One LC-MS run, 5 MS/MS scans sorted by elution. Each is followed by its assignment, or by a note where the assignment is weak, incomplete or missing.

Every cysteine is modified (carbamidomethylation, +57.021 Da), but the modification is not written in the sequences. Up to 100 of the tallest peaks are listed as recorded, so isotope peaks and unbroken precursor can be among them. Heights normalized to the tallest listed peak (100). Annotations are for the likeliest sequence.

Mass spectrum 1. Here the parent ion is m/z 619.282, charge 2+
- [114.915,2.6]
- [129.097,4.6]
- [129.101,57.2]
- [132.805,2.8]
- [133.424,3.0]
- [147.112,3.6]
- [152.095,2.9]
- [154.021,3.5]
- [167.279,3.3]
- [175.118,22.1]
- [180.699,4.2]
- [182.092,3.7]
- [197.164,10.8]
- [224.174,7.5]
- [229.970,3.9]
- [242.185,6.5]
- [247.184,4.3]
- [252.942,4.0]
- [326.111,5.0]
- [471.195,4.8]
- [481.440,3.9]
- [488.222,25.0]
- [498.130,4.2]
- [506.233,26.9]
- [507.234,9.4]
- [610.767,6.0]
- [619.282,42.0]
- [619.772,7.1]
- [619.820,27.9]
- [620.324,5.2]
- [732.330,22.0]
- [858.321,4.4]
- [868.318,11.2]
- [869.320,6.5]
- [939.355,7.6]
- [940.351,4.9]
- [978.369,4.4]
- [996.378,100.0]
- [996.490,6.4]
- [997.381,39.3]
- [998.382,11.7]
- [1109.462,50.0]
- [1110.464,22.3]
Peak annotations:
175.118  y1
506.233  y3
868.318  y6
939.355  y7
996.378  y8
1109.462  y9
242.185  b2
732.330  b7
488.222  y3-H2O
978.369  y8-H2O
224.174  b2-H2O
610.767  precursor-NH3²⁺
619.282  precursor²⁺
507.234  y3 isotope
869.320  y6 isotope
940.351  y7 isotope
997.381  y8 isotope
998.382  y8 2nd isotope
1110.464  y9 isotope
Best candidate: KLGASCDW[Oxidation]ER, 75%
Measured neutral mass: 1236.549 Da

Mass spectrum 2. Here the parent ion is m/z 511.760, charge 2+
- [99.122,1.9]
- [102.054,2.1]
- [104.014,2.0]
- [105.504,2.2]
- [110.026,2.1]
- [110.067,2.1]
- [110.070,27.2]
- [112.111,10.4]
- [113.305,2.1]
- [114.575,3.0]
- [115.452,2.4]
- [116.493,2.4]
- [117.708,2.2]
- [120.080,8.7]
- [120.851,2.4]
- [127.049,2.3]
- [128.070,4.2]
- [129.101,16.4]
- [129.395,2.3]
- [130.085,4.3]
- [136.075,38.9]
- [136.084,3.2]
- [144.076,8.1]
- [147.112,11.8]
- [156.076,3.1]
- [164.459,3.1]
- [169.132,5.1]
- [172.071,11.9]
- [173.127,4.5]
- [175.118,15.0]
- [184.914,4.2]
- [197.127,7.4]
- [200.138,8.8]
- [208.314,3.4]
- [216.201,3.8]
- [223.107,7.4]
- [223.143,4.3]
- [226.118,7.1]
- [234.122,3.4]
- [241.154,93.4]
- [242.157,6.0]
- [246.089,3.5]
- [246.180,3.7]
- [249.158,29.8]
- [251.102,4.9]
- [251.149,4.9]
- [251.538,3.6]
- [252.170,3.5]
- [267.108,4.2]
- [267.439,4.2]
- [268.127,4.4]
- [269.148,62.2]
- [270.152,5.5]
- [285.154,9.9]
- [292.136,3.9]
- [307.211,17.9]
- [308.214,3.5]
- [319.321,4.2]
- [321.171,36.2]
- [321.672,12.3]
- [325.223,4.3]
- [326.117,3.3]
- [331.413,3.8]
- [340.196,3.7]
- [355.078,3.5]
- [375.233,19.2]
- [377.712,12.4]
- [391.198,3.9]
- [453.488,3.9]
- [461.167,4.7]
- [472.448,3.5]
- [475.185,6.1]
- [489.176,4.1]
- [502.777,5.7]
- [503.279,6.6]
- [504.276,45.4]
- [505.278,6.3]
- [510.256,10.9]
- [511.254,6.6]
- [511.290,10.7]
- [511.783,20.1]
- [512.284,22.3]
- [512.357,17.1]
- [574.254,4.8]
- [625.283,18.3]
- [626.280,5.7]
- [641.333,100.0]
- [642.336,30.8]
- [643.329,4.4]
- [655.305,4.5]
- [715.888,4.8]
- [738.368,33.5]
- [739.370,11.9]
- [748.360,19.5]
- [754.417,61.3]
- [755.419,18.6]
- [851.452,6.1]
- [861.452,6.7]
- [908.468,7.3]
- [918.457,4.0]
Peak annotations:
147.112  y1
246.180  y2
625.283  y5
738.368  y6
851.452  y7
908.468  y8
172.071  b2
285.154  b3
129.101  y1-H2O
130.085  y1-NH3
268.127  b3-NH3
144.076  a2
626.280  y5 isotope
739.370  y6 isotope
Best candidate: NGLLDM[Dioxidation]TVK, 40%
Measured neutral mass: 1021.505 Da

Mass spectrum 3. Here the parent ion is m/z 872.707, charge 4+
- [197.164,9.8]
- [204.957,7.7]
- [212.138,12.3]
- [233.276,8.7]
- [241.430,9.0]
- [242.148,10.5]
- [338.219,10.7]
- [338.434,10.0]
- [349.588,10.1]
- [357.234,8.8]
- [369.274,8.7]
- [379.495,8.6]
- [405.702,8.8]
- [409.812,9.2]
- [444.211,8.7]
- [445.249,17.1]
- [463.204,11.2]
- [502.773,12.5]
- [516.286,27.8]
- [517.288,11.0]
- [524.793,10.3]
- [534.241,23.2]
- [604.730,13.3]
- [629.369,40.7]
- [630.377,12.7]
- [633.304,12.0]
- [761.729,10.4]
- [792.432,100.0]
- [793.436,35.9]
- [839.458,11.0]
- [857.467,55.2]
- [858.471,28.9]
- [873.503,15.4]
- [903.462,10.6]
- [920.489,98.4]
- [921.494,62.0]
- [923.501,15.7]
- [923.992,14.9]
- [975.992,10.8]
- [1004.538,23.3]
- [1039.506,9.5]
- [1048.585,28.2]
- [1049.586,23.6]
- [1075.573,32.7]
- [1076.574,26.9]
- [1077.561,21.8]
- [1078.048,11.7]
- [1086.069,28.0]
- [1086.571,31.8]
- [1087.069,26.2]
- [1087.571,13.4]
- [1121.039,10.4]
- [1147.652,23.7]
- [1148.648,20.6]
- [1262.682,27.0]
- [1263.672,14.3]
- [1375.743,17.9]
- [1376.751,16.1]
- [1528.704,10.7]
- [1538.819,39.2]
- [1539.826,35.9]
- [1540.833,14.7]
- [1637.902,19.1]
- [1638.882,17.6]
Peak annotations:
445.249  y3
516.286  y4
629.369  y5
792.432  y6
920.489  y7
1048.585  y8
524.793  y8²⁺
1147.652  y9
1262.682  y10
1538.819  y12
1637.902  y13
923.501  y15²⁺
1086.069  y18²⁺
857.467  b8
1004.538  b9
502.773  b9²⁺
1075.573  b10
903.462  y7-NH3
1077.561  y18-NH3²⁺
338.219  b3-H2O
839.458  b8-H2O
242.148  internal QL
463.204  internal PNNH
534.241  internal PNNHA
633.304  internal PNNHAV
517.288  y4 isotope
630.377  y5 isotope
793.436  y6 isotope
858.471  b8 isotope
921.494  y7 isotope
1049.586  y8 isotope
1076.574  b10 isotope
1086.571  y18²⁺ isotope
1087.069  y18²⁺ 2nd isotope
1087.571  y18²⁺ 3rd isotope
1148.648  y9 isotope
1539.826  y12 isotope
1540.833  y12 2nd isotope
Best candidate: KVQLSDSVFAIEPNNHAVYLDVKQYLANQR[Dimethyl], 85%
Modifications: dimethylation on R30
Monoisotopic mass: 3486.8260 Da
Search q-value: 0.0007
Source protein: Large ribosomal subunit protein uL4 (rplD, A5FMY0)
Measured neutral mass: 3486.799 Da

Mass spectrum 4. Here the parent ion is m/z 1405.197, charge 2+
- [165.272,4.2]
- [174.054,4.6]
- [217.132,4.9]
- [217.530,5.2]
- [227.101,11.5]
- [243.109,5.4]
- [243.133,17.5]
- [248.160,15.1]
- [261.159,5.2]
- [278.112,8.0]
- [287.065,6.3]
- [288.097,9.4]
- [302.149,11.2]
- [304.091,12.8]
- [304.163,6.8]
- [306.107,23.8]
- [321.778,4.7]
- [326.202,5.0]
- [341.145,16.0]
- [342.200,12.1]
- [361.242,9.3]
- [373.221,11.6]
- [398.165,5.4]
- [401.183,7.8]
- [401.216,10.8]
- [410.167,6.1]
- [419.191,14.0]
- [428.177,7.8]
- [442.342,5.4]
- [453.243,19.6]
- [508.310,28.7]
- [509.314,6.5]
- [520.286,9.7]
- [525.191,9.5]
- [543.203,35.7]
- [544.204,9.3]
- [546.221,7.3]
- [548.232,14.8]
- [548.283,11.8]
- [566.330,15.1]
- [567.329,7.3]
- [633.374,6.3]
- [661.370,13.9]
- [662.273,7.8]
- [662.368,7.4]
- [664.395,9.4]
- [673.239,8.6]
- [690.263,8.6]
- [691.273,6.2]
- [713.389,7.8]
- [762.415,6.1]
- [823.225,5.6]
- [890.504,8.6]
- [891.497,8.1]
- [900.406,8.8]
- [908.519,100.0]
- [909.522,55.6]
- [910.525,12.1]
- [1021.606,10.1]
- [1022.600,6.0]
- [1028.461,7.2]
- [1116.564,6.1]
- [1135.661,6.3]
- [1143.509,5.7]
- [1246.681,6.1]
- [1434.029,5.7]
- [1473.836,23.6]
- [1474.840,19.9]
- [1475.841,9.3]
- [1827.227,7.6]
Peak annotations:
248.160  y2
361.242  y3
508.310  y4
664.395  y6
908.519  y8
1021.606  y9
1473.836  y13
306.107  b2
419.191  b3
548.232  b4
890.504  y8-H2O
1246.681  y11-NH3
288.097  b2-H2O
401.183  b3-H2O
278.112  a2
227.101  internal PE
243.109  internal QN
243.133  internal LE
261.159  internal FL
302.149  internal PFG
304.163  internal FGV
341.145  internal PEN
342.200  internal LEV
401.216  internal PFGV
428.177  internal PENS
453.243  internal PIQN
543.203  internal PENSD
548.283  internal PFGVF
566.330  internal PIQNI
661.370  internal PFGVFL
509.314  y4 isotope
544.204  internal PENSD isotope
567.329  internal PIQNI isotope
662.368  internal PFGVFL isotope
909.522  y8 isotope
910.525  y8 2nd isotope
1474.840  y13 isotope
1475.841  y13 2nd isotope
Best candidate: SW[Dioxidation]LEVPENSDFPIQNIPFGVFLTK, 40%
Measured neutral mass: 2808.379 Da

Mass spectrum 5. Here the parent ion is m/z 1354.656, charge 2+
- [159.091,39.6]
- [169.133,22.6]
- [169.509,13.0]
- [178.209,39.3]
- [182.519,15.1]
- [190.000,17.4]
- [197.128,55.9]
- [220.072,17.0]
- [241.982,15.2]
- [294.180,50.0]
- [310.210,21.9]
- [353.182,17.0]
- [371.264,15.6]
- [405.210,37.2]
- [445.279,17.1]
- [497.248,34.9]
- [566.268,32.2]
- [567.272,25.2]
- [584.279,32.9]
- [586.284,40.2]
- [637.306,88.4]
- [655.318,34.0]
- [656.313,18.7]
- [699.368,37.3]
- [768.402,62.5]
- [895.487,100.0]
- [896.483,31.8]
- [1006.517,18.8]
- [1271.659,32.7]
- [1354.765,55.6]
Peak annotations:
294.180  y2
586.284  y4
699.368  y5
895.487  y7
1271.659  y10
197.128  b2
497.248  b4
584.279  b5
655.318  b6
768.402  b7
405.210  y3-H2O
1006.517  y8-NH3
566.268  b5-H2O
637.306  b6-H2O
169.133  a2
310.210  internal PVL
159.091  W immonium
896.483  y7 isotope
Best candidate: [Delta:H(2)C(2)]-VAWNSALMYDM[Oxidation]IFTQPVLYEFK, 25%; alternatively [Delta:H(2)C(2)]-VAWNSALM[Oxidation]YDMIFTQPVLYEFK, 15%
Measured neutral mass: 2707.297 Da

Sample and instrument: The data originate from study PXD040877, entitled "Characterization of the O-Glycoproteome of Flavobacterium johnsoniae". The sample was taken from Flavobacterium johnsoniae UW101. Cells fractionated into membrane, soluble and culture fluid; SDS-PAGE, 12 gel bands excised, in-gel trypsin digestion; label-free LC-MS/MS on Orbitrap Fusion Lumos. The sample: strain: UW101; material: soluble fraction; extract: SDS-PAGE gel bands, trypsin digest. Proteins were proteolysed with trypsin. The mass spectrometer was Orbitrap Fusion Lumos.